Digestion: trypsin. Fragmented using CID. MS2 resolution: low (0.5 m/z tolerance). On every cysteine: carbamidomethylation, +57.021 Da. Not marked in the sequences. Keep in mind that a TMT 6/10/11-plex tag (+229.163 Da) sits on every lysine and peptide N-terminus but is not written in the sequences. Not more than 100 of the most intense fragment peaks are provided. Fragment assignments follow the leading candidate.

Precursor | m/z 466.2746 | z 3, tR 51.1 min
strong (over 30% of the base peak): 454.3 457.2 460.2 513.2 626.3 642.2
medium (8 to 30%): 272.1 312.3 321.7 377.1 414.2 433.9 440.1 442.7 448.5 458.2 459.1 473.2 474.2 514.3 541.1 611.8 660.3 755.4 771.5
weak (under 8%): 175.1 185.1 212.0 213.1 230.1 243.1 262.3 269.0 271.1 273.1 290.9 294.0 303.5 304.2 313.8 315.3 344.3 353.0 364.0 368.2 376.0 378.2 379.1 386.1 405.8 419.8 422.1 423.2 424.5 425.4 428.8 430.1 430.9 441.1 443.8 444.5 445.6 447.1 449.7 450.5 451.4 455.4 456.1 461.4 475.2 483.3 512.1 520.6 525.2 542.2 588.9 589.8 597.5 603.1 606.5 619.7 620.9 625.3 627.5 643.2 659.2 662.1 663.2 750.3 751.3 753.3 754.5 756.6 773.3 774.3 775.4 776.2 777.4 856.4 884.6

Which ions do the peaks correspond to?
  175.1 y1
  312.3 y2
  321.7 y5^2+
  377.1 y6-H2O^2+
  414.2 b2
  433.9 y7-H2O^2+
  440.1 y3
  441.1 y3 M+1
  442.7 y7^2+
  460.2 precursor-H2O^3+
  513.2 b3
  514.3 b3 M+1
  541.1 y4
  542.2 y4 M+1
  611.8 b9^2+
  626.3 b4
  627.5 b4 M+1
  642.2 y5
  643.2 y5 M+1
  755.4 b5
  756.6 b5 M+1
  771.5 y6
  856.4 b6

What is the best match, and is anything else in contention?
{"AIVLETTQHR": 0.99}

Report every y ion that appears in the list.
y1, y2, y3, y4, y5, y6 and y7.

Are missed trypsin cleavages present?
Count: 0.